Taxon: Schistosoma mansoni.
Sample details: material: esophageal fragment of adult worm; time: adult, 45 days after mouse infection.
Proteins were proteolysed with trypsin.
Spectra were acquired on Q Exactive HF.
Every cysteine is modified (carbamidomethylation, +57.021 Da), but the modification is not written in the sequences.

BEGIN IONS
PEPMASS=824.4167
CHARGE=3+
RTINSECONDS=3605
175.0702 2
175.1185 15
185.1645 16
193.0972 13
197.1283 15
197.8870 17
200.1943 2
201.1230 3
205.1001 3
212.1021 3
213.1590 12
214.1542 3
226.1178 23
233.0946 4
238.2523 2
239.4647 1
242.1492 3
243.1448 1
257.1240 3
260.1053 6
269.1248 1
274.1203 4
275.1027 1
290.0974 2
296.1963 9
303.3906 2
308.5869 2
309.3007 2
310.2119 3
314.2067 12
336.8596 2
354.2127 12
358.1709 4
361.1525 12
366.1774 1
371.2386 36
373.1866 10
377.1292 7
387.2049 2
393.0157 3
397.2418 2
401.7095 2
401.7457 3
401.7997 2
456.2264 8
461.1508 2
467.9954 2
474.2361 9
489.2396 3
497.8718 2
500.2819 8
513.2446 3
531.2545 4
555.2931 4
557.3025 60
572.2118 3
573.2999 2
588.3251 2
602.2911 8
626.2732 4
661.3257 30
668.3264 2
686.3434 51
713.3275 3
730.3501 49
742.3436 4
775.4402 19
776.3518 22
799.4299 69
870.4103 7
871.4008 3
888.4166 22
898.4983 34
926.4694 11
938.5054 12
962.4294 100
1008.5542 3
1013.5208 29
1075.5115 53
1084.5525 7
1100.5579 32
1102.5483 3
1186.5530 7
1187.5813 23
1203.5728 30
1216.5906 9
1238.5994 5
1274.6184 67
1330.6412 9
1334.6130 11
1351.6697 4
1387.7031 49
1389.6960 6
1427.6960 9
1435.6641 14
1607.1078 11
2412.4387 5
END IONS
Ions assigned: y1 +R (175.1185), y3 +PV (371.2386), y4 +E (500.2819), y5 +G (557.3025), y6 +E (686.3434), y7 +L (799.4299), y8 +V (898.4983), y9 +D (1013.5208), y10 +S (1100.5579), y11 +S (1187.5813), y12 +S (1274.6184), y13 +I (1387.7031), b5 (531.2545), b8 +TQQ (888.4166), b10 +PV (1084.5525), y3-NH3 (354.2127), y6-H2O (668.3264), b4-H2O (366.1774), b5-H2O (513.2446), b7-H2O (742.3436), b8-H2O (870.4103), b8-NH3 (871.4008), SS internal (175.0702), VI-CO internal (185.1645), PV internal (197.1283), IS internal (201.1230), VI internal (213.1590), PQ internal (226.1178), QQ internal (257.1240), SSD internal (290.0974), PVI internal (310.2119), TQQ internal (358.1709), PQF internal (373.1866), SSSD internal (377.1292), PVIS internal (397.2418), PQFT internal (474.2361), PQFTQ internal (602.2911), PQFTQQ internal (730.3501)
Top hit: SAPQFTQQPVISSSDVLEGEPVR - 99%
Mass error: -2.3 ppm; Backbone bonds with an ion: 14 of 22; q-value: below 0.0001; Precursor neutral mass: 2470.228 Da